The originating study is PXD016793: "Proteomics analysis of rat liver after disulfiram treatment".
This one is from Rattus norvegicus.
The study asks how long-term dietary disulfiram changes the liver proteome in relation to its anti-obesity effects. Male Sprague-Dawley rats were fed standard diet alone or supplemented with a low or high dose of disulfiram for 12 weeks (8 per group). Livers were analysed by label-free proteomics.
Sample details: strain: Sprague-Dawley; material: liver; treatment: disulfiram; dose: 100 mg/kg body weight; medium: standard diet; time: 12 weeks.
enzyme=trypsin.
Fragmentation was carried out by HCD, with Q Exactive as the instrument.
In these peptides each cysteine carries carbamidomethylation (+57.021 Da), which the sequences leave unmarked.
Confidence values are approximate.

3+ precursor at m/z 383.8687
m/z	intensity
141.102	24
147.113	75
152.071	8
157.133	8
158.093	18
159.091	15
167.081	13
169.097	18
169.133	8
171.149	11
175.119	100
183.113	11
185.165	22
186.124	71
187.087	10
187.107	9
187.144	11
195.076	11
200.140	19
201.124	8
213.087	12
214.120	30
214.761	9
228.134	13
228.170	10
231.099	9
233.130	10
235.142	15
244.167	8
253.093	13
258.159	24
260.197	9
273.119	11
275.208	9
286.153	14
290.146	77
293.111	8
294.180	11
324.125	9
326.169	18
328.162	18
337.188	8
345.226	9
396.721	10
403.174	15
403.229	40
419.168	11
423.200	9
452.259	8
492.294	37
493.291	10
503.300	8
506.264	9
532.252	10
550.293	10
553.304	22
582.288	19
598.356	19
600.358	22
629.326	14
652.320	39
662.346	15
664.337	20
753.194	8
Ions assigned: 175.119 y1 +R; 290.146 y2 +D; 403.229 y3 +L; 550.293 y4 +F; 664.337 y5 +N; 396.721 y6²⁺ +K; 158.093 y1-NH3; 273.119 y2-NH3; 582.288 b5-H2O; 231.099 a2; 503.300 int. KNFL
Sequences that fit:
* EEVKNFLDR (prob. 99%)
Modifications: none
Monoisotopic mass: 1148.5826 Da
Explained intensity: 27%
Bond coverage: 6 of 8
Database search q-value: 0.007
From protein: Non-muscle caldesmon (Cald1, Q62736)
Taxon: Rattus norvegicus
Order not fixed by the main ion series: E1-V3